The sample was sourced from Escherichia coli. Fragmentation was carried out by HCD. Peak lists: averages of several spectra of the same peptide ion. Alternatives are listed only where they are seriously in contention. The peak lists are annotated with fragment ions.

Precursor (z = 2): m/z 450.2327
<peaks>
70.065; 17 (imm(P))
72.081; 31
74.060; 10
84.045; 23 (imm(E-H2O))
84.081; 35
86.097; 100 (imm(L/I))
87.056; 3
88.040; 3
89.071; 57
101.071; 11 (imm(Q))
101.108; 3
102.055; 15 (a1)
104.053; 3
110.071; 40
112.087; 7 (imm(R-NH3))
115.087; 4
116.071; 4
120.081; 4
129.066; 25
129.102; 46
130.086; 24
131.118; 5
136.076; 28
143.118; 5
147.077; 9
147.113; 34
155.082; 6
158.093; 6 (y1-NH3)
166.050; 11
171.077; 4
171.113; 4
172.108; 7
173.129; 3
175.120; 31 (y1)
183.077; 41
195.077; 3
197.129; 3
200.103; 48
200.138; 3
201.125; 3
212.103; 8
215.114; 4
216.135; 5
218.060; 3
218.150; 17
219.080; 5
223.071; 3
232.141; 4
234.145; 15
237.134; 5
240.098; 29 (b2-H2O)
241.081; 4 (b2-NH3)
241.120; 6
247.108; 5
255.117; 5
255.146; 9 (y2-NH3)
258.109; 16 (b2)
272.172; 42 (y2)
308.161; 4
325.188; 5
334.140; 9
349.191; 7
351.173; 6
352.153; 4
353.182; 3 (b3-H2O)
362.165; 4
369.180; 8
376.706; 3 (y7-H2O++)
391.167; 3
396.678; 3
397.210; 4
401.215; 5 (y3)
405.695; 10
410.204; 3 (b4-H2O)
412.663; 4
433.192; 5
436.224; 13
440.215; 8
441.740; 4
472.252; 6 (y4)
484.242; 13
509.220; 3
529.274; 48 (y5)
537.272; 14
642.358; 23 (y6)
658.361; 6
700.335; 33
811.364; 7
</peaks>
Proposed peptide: EQIGAEPR
Chance of being right: 99%
PTMs: none; Calculated mass: 898.4508 Da; Matched intensity: 34%; Cleavages seen: 6 of 7; Protein: Kdo(2)-lipid A phosphoethanolamine 7''-transferase (eptB, P37661)